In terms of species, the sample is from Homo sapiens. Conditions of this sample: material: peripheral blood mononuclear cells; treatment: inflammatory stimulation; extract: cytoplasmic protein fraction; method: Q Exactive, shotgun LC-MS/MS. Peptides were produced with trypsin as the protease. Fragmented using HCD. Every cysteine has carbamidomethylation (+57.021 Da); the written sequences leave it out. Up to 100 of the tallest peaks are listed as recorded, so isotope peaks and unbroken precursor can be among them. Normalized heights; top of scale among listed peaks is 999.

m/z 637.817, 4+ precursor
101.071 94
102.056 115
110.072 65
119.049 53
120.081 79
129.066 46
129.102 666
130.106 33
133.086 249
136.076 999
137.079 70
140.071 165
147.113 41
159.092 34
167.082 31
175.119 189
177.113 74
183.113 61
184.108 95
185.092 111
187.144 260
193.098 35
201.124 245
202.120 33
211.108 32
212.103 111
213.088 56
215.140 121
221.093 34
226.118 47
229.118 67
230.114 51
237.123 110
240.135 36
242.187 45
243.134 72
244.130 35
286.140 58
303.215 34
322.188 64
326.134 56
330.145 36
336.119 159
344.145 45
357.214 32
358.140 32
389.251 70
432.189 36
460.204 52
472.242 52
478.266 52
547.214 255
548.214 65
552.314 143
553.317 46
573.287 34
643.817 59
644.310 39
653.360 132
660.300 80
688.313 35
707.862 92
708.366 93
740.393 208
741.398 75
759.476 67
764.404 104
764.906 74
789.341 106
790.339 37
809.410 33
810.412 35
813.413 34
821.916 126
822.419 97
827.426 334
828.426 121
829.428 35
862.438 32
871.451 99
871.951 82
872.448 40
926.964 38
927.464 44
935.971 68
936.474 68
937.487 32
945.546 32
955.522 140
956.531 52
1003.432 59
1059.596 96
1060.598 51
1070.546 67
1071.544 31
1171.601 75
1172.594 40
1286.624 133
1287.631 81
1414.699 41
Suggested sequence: QTYGDIEVDLKDTDKSSTYTLR
Posterior probability: 0.99
Modified residues: none
Elemental formula: C109H174N28O42
Explained intensity: 72%
Cleavages seen: 16 of 21
Protein: Receptor-type tyrosine-protein phosphatase C (PTPRC, P08575)
Fragment matches:
* 136.076 = imm. Y
* 827.426 = y7
* 187.144 = internal TL-CO
* 547.214 = b5-H2O
* 201.124 = internal DI-CO
* 740.393 = y6
* 175.119 = y1
* 336.119 = internal YGD
* 552.314 = y4
* 955.522 = y8
* 1286.624 = y11
* 653.360 = y5
* 821.916 = y14++
* 215.140 = internal TL
* 828.426 = y7 iso1
* 102.056 = imm. E
* 212.103 = b2-H2O
* 789.341 = b7-H2O
* 764.404 = y13++
* 871.451 = y15++
* 822.419 = y14++ iso1
* 101.071 = a1
* 708.366 = y12++ iso1
* 707.862 = y12++
* 871.951 = y15++ iso1
* 1287.631 = y11 iso1
* 660.300 = b6-H2O
* 1171.601 = y10
* 741.398 = y6 iso1
* 764.906 = y13++ iso1
* 243.134 = internal IE
* 389.251 = y3
* 137.079 = imm. Y iso1
* 936.474 = y16++ iso1
* 935.971 = y16++
* 1070.546 = y9
* 229.118 = internal DI
* 548.214 = b5-H2O iso1
* 1003.432 = b9-H2O
* 643.817 = y11++
* 286.140 = internal GDI
* 326.134 = internal EVD-H2O
* 213.088 = b2-NH3
* 472.242 = y12+++
* 460.204 = internal KDTD
* 478.266 = y8++
* 956.531 = y8 iso1
* 230.114 = b2
* 553.317 = y4 iso1
* 344.145 = internal EVD
* 242.187 = internal LK
* 927.464 = y16-H2O++ iso1
* 1172.594 = y10 iso1
* 872.448 = y15++ iso2
* 926.964 = y16-H2O++
* 790.339 = b7-H2O iso1
* 432.189 = b4-H2O
* 829.428 = y7 iso2
* 244.130 = internal KD
* 810.412 = y7-H2O iso1
* 193.098 = internal YG-CO
* 221.093 = internal YG
* 809.410 = y7-H2O
* 202.120 = a2
* 357.214 = internal DLK
* 862.438 = y15-H2O++
* 1071.544 = y9 iso1